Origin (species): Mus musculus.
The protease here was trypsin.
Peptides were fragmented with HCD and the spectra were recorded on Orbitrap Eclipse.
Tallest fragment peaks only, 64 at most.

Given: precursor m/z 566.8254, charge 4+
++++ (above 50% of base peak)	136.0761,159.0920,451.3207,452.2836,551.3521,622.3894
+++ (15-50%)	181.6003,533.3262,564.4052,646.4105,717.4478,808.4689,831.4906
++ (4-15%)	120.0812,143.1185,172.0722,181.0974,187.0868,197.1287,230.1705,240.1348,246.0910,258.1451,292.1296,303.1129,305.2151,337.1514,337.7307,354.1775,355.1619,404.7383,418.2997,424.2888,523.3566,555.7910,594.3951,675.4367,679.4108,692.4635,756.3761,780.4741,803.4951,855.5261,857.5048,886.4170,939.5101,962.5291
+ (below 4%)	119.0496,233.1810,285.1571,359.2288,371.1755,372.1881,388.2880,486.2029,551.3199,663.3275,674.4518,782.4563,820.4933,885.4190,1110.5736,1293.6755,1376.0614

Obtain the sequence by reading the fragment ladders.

The precursor ion (m/z 566.8254, charge 4+) has a neutral mass of 2263.272 Da.

y ions in order from the C-terminus, measured from water plus a proton (19.018):
y1 451.3207: +432.3029 = K(+304.21)
y2 564.4052: +113.0845 = L/I
y3 692.4635: +128.0583 = Q
y4 855.5261: +163.0626 = Y
Delta mass, final y ion to intact peptide (MH+): 1408.75 = a gap, left open

Start at 1.007 (a proton) and follow the b series from the N-terminus:
b1 452.2836: +451.2763 = F with the terminal +304.21
b2 551.3521: +99.0685 = V
b3 622.3894: +71.0373 = A
b4 808.4689: +186.0795 = W
b5 939.5101: +131.0412 = M
b7 1110.5736: +171.0635 = a gap that could be G + N

The complement of y 855.5261 lies 299.19 from b 1110.5736: a gap, left open

Putting the steps together: (tmtpro)-FVAWM[gap 171.0635][gap 299.19]YQLK(tmtpro). This is not a full sequence. Leu and Ile weigh the same, so both are written L.

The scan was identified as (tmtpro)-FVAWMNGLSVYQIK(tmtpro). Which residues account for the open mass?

NG accounts for the 171.0635 gap (calc. 171.064).
LSV accounts for the 299.19 gap (calc. 299.185).
The whole peptide comes to 2263.268 Da, against 2263.272 measured.

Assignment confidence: 0.99
Assigned peaks: y1 (451.3207); y2 (564.4052); y3 (692.4635); y4 (855.5261); b1 (452.2836); b2 (551.3521); b3 (622.3894); b4 (808.4689); b5 (939.5101); b7 (1110.5736); y3-H2O (674.4518); y3-NH3 (675.4367); b9-NH3 (1293.6755); a1 (424.2888); a2 (523.3566); a3 (594.3951); a4 (780.4741); int(NG) (172.0722); int(GLS-H2O) (240.1348); int(MN) (246.0910); int(GLS) (258.1451); int(NGL) (285.1571); int(YQ) (292.1296); int(MNG) (303.1129); int(NGLS) (372.1881); Imm-F (120.0812); Imm-Y (136.0761); Imm-W (159.0920); whole tag (305.2151)